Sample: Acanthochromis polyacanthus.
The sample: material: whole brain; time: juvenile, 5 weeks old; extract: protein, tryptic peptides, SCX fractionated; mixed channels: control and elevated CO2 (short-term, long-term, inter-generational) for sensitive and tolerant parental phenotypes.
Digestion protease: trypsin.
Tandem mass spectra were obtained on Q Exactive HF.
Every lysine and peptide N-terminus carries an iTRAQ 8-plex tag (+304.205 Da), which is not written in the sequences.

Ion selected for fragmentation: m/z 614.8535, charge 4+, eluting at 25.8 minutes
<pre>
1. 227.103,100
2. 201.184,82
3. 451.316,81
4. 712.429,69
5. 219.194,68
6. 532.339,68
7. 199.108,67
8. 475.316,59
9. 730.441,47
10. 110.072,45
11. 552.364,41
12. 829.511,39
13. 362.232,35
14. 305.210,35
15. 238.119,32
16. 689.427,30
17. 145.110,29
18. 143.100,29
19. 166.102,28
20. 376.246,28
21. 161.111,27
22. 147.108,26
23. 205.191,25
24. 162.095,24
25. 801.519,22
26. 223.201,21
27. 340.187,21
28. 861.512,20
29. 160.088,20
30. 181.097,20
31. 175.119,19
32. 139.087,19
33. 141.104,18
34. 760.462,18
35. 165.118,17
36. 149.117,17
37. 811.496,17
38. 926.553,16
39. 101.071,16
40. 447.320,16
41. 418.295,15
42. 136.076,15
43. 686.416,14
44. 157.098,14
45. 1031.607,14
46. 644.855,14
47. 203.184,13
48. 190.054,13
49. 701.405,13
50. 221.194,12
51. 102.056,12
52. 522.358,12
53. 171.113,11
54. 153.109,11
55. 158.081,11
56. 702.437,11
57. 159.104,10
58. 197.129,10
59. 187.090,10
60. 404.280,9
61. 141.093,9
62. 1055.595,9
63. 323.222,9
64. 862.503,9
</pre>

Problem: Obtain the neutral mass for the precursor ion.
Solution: The neutral mass is 2455.385 Da, from (m/z − 1.00728) × 4.

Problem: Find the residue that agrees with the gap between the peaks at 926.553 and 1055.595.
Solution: The residue mass of glutamate (E) is 129.043, which matches the gap of 129.042.

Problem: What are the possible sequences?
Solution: GLGPTVPELGAEGLTAHTK
Estimated probability: 0.99

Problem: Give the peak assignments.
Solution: y1 451.316; y2 552.364; y3 689.427; y4 760.462; y5 861.512; y7 1031.607; y10(2+) 644.855; y11(2+) 701.405; b1 362.232; b2 475.316; b3 532.339; b5 730.441; b6 829.511; b7 926.553; b8 1055.595; b5-H2O 712.429; b6-H2O 811.496; a2 447.320; PEL internal 340.187; imm(E) 102.056; imm(H) 110.072; tag ion 305.210